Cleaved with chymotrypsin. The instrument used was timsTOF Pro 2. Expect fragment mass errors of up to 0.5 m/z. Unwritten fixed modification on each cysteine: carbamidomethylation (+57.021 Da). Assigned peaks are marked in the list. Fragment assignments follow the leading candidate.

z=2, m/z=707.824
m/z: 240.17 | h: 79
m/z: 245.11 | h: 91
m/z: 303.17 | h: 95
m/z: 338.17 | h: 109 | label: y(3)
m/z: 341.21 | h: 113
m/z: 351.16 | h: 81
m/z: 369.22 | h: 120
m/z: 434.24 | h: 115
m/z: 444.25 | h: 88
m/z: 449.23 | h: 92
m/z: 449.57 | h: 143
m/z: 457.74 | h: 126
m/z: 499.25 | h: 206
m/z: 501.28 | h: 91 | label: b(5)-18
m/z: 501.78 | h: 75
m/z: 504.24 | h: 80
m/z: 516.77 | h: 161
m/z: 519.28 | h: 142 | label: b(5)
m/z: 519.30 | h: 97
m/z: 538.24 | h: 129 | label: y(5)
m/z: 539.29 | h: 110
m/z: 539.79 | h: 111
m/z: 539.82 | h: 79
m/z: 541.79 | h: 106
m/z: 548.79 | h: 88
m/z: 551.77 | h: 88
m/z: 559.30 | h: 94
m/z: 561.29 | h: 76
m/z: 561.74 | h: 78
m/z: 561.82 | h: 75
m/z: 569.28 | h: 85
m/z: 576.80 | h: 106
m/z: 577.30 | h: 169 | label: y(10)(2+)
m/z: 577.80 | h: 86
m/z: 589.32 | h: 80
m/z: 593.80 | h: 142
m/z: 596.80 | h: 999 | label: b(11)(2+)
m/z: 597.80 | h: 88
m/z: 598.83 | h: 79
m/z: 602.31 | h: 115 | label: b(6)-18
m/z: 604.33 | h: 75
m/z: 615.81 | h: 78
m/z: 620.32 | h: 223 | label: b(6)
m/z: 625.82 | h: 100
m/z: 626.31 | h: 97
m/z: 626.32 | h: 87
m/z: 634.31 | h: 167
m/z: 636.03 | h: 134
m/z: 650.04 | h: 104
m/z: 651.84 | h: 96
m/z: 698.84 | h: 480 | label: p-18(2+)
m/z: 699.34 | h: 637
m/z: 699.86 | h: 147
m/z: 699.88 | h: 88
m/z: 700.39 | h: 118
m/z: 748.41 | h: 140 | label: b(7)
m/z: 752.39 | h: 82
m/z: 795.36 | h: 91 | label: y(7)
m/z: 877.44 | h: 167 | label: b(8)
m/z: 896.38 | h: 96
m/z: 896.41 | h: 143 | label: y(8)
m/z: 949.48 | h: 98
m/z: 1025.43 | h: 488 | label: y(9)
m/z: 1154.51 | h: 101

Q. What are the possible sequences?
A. GGFKETKEAEDGF
P(correct): 99%
Could also be: none found

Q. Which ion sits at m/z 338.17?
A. At m/z 338.17: y(3), corresponding to the last 3 residues (DGF), charge 1+.

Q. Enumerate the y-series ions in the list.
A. y3, y5, y7, y8, y9 and y10.

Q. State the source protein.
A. Protein kinase C and casein kinase substrate in neurons protein 1 (PACSIN1, Q9BY11), residues 127 to 139; number of other genes with the same peptide: 1.

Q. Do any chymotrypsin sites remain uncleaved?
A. missed=1; after F3.